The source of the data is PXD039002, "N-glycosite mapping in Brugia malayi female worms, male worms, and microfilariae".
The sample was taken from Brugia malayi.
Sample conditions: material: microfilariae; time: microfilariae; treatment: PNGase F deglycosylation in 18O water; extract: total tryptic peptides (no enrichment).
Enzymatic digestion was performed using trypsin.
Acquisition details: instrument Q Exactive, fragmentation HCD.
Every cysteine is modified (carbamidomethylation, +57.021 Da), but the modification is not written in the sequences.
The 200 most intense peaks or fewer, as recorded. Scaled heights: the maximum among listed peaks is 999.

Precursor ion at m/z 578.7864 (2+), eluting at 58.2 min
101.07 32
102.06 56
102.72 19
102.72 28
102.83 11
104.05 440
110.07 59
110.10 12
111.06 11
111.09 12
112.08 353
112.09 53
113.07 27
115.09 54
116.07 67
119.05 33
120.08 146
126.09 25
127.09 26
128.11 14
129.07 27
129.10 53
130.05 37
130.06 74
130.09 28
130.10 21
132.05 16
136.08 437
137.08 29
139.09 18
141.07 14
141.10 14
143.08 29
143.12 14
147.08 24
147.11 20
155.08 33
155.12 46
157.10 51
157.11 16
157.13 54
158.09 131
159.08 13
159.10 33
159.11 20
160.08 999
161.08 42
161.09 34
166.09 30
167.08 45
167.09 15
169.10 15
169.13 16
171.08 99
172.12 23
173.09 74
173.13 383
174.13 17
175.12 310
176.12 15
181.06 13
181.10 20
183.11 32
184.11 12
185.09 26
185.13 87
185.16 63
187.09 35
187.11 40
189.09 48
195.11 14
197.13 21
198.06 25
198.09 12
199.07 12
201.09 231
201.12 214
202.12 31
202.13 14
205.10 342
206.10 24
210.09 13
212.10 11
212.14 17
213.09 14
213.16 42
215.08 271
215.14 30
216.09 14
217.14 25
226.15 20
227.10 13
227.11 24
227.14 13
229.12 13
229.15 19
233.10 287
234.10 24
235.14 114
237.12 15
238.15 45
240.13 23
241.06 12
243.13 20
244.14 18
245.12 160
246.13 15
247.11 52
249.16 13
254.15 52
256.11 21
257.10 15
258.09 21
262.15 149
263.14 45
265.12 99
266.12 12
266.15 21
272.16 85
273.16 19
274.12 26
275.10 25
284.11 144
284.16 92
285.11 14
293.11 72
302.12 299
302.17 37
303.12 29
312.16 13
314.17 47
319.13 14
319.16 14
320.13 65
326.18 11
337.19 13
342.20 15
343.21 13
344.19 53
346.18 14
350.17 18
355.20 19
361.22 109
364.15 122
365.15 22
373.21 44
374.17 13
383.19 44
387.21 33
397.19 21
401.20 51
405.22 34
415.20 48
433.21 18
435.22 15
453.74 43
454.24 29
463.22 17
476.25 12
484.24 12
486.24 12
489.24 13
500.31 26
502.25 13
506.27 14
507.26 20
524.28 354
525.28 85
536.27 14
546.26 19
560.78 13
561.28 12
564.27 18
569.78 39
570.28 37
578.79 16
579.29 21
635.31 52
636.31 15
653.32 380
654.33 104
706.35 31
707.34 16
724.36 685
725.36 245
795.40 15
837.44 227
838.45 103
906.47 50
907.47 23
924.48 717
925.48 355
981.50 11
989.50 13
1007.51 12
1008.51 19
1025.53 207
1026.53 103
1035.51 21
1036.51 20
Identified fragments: 102.06: imm. E, 104.05: imm. M, 112.09: imm. R-NH3, 136.08: imm. Y, 137.08: imm. Y 13C, 157.11: y1-H2O, 157.13: int LA-CO, 158.09: y1-NH3, 159.10: y1-NH3 13C, 159.11: int VS-CO, 161.09: int TS-CO, 169.10: int VS-H2O, 171.08: int TS-H2O, 173.09: int AE-CO, 173.13: int SL-CO, 174.13: int SL-CO 13C, 175.12: y1, 176.12: y1 13C, 183.11: int SL-H2O, 185.13: int LA, 187.11: int VS, 189.09: int TS, 201.09: int AE, 201.12: int SL, 202.13: int SL 13C, 205.10: a2, 206.10: a2 13C, 215.08: b2-H2O, 216.09: b2-H2O 13C, 233.10: b2, 234.10: b2 13C, 235.14: int YV-CO, 244.14: y2-H2O, 245.12: y2-NH3, 246.13: y2-NH3 13C, 254.15: int SLA-H2O, 262.15: y2, 263.14: int YV, 265.12: int EY-CO, 266.12: int EY-CO 13C, 272.16: int SLA, 273.16: int SLA 13C, 275.10: int EY-H2O, 284.16: int TSL-H2O, 293.11: int EY, 302.12: b3-H2O, 302.17: int TSL, 303.12: b3-H2O 13C, 314.17: int LAE, 320.13: b3, 343.21: y3-H2O, 344.19: y3-NH3, 350.17: int YVS, 361.22: y3, 364.15: int AEY, 365.15: int AEY 13C, 373.21: int TSLA, 401.20: int SLAE, 405.22: a4, 415.20: b4-H2O, 433.21: b4, 453.74: y8-H2O++, 454.24: y8-H2O++ 13C, 463.22: int AEYV, 486.24: b5-H2O, 506.27: y4-H2O, 507.26: y4-NH3, 524.28: y4, 525.28: y4 13C, 569.78: p-H2O++, 570.28: p-H2O++ 13C, 578.79: p++, 579.29: p++ 13C, 635.31: y5-H2O, 636.31: y5-H2O 13C, 653.32: y5, 654.33: y5 13C, 706.35: y6-H2O, 707.34: y6-NH3, 724.36: y6, 725.36: y6 13C, 837.44: y7, 838.45: y7 13C, 906.47: y8-H2O, 907.47: y8-H2O 13C, 924.48: y8, 925.48: y8 13C, 1007.51: y9-H2O, 1025.53: y9, 1026.53: y9 13C
Sequences that fit: {"MTSLAEYVSR": "99%"}
Modified residues: none
Theoretical neutral mass: 1155.5594 Da
Intensity explained: 71%
Bonds covered: 9 of 9
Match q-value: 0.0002
Protein match: BMA-ENPL-1, isoform b (bma-enpl-1, A0A1P6C609)
Protein positions: 524-533
Taxon: Brugia malayi
Neutral mass: 1155.558 Da
Residues whose order the peaks leave open: none